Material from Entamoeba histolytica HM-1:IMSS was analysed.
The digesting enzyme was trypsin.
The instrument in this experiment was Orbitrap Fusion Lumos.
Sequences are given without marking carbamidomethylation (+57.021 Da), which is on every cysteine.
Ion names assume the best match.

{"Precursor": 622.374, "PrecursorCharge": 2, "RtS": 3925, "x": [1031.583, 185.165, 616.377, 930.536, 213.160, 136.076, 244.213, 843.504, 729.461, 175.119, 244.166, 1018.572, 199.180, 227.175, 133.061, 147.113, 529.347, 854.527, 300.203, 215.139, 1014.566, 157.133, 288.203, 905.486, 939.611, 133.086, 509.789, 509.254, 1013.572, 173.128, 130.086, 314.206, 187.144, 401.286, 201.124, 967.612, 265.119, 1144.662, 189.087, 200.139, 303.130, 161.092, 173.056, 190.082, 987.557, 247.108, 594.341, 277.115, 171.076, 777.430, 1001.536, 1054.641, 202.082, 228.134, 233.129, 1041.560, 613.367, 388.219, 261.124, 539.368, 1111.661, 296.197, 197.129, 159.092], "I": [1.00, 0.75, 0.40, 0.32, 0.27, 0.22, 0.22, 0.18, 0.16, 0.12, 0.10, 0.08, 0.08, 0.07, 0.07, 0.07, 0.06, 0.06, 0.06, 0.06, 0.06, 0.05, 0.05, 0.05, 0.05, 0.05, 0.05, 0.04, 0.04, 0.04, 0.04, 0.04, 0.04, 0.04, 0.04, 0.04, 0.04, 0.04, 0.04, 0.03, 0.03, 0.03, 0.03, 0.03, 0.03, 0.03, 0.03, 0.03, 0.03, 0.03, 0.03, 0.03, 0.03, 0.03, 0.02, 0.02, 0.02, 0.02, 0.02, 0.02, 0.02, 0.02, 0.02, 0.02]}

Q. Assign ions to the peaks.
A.
* 161.092 = int TS-CO
* 171.076 = int TS-H2O
* 173.128 = int IS-CO
* 175.119 = y1
* 185.165 = a2
* 187.144 = int IT-CO
* 189.087 = int TS
* 197.129 = int IT-H2O
* 199.180 = int IL-CO
* 200.139 = int NI-CO
* 201.124 = int IS
* 202.082 = int SN
* 213.160 = b2
* 215.139 = int IT
* 227.175 = int IL
* 228.134 = int NI
* 288.203 = y2
* 296.197 = b3-H2O
* 303.130 = int TSN
* 314.206 = b3
* 401.286 = y3
* 529.347 = y4
* 613.367 = parent-H2O++
* 616.377 = y5
* 729.461 = y6
* 843.504 = y7
* 930.536 = y8
* 1013.572 = y9-H2O
* 1014.566 = y9-NH3
* 1031.583 = y9
* 1144.662 = y10

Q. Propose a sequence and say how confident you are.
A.
  VITSNISQILR: 0.99

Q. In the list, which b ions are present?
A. b2 and b3.

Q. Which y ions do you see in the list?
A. y1, y2, y3, y4, y5, y6, y7, y8, y9 and y10.

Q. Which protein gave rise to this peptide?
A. E3 ubiquitin-protein ligase listerin (EHI_190430, C4M9T6), residues 135 to 145.

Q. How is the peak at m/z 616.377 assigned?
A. The peak at m/z 616.377 is assigned to y5, which represents the last 5 residues (SQILR), charge 1+.